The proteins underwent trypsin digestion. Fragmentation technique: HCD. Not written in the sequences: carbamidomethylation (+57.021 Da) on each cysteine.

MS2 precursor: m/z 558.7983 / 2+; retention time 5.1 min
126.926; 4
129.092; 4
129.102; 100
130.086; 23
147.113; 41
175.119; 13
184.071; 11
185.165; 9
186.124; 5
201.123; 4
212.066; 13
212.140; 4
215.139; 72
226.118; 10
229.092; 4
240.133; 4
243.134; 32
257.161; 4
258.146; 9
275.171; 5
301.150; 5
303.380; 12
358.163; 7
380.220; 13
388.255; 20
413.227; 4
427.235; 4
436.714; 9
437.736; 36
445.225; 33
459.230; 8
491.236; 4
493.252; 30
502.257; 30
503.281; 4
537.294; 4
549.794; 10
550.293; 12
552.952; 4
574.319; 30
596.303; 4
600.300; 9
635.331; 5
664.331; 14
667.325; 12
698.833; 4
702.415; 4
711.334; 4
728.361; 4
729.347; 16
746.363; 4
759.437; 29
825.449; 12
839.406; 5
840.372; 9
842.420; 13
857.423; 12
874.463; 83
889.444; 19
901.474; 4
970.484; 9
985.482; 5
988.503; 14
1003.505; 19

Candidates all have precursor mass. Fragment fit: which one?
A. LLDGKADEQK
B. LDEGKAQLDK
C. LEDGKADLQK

C, LEDGKADLQK.

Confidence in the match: very strong
Assignments: 129.102 -> y1-H2O | 130.086 -> y1-NH3 | 147.113 -> y1 | 186.124 -> GK internal | 215.139 -> a2 | 243.134 -> b2 | 257.161 -> y2-H2O | 258.146 -> y2-NH3 | 275.171 -> y2 | 301.150 -> DGK internal | 358.163 -> b3 | 380.220 -> y7++ | 388.255 -> y3 | 437.736 -> y8++ | 493.252 -> y9-H2O++ | 502.257 -> y9++ | 503.281 -> y4 | 549.794 -> p-H2O++ | 550.293 -> p-H2O++ 13C | 574.319 -> y5 | 596.303 -> b6-H2O | 702.415 -> y6 | 711.334 -> b7-H2O | 729.347 -> b7 | 759.437 -> y7 | 842.420 -> b8 | 874.463 -> y8 | 970.484 -> b9 | 1003.505 -> y9